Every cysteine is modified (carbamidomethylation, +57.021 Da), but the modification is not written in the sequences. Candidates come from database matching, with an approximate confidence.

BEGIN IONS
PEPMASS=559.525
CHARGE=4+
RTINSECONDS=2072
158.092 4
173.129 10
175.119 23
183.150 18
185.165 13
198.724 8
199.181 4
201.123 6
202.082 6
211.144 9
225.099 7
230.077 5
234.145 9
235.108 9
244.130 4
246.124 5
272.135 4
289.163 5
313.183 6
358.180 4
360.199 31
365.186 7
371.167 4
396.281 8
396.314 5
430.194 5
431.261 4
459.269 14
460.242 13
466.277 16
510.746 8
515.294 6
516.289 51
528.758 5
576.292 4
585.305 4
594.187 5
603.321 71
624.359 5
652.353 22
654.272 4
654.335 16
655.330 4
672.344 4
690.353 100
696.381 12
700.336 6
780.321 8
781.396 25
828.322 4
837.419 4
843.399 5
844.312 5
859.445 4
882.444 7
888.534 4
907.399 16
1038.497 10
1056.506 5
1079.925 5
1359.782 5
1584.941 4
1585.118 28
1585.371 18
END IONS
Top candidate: RLTGSHETSSINDFSSGVANR
How sure: 99%
PTMs: none
Monoisotopic mass: 2234.0676 Da
Cleavages seen: 14 of 20
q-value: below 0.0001
Observed mass: 2234.071 Da
Fragment annotation:
158.092 y1-NH3
173.129 internal SI-CO
175.119 y1
201.123 internal SI
202.082 internal ND-CO
225.099 internal SH
230.077 internal ND
235.108 internal FS
244.130 internal SGV
272.135 y2-NH3
289.163 y2
360.199 y3
430.194 internal SIND
459.269 y4
515.294 b5
516.289 y5
528.758 b10^2
576.292 b11-H2O^2
585.305 b11^2
603.321 y6
624.359 a6
652.353 b6
672.344 y7-H2O
690.353 y7
781.396 b7
837.419 y8
882.444 b8
1038.497 b10-H2O
1056.506 b10

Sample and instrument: This sample is of Schistosoma mansoni origin. The sample: material: esophageal fragment; time: adult, 45 days after mouse infection. Digestion protease: trypsin.